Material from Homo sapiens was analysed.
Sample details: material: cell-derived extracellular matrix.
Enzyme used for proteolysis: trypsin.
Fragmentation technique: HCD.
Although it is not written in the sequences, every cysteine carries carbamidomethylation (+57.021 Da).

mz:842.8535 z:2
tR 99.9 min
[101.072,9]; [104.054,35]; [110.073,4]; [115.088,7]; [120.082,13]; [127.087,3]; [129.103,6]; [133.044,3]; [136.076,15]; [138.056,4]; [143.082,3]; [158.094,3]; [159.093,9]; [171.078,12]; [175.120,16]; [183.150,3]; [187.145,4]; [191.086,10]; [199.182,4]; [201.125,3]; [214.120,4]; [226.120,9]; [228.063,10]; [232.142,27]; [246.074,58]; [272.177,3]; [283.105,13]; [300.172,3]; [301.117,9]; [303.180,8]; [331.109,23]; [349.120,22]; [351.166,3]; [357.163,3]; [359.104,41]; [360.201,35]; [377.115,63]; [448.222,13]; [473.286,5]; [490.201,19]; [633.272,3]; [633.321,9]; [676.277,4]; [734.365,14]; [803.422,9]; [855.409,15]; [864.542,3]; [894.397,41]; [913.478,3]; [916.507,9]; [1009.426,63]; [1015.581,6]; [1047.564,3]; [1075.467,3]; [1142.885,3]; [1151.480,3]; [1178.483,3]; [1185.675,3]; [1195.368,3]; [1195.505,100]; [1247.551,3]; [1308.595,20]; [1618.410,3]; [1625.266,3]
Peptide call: [Carbamyl]-DSMIWDCTCIGAGR, confident, 99%
Molecular formula: C67H105N21O24S3
Calculated mass: 1683.6803 Da
Precursor mass error: +7.2 ppm
Matched intensity: 71%
Source protein: Fibronectin (FN1, P02751)
Taxon: Homo sapiens
Measured neutral mass: 1683.692 Da
Residues the ladder does not order: D1-S2
Interpreted peaks:
[101.072,9] [unassigned]; [104.054,35] [imm. M]; [110.073,4] [unassigned]; [115.088,7] [unassigned]; [120.082,13] [unassigned]; [127.087,3] [unassigned]; [129.103,6] [unassigned]; [133.044,3] [imm. C(cam)]; [136.076,15] [unassigned]; [138.056,4] [unassigned]; [143.082,3] [unassigned]; [158.094,3] [y1-NH3]; [159.093,9] [imm. W]; [171.078,12] [unassigned]; [175.120,16] [y1]; [183.150,3] [unassigned]; [187.145,4] [unassigned]; [191.086,10] [unassigned]; [199.182,4] [unassigned]; [201.125,3] [unassigned]; [214.120,4] [unassigned]; [226.120,9] [unassigned]; [228.063,10] [b2-H2O]; [232.142,27] [y2]; [246.074,58] [b2]; [272.177,3] [internal-IW-CO]; [283.105,13] [unassigned]; [300.172,3] [internal-IW]; [301.117,9] [unassigned]; [303.180,8] [y3]; [331.109,23] [unassigned]; [349.120,22] [a3]; [351.166,3] [unassigned]; [357.163,3] [unassigned]; [359.104,41] [b3-H2O]; [360.201,35] [y4]; [377.115,63] [b3]; [448.222,13] [unassigned]; [473.286,5] [y5]; [490.201,19] [b4]; [633.272,3] [unassigned]; [633.321,9] [y6]; [676.277,4] [b5]; [734.365,14] [y7]; [803.422,9] [unassigned]; [855.409,15] [unassigned]; [864.542,3] [unassigned]; [894.397,41] [y8]; [913.478,3] [unassigned]; [916.507,9] [unassigned]; [1009.426,63] [y9]; [1015.581,6] [unassigned]; [1047.564,3] [unassigned]; [1075.467,3] [unassigned]; [1142.885,3] [unassigned]; [1151.480,3] [unassigned]; [1178.483,3] [y10-NH3]; [1185.675,3] [unassigned]; [1195.368,3] [unassigned]; [1195.505,100] [y10]; [1247.551,3] [unassigned]; [1308.595,20] [y11]; [1618.410,3] [unassigned]; [1625.266,3] [unassigned]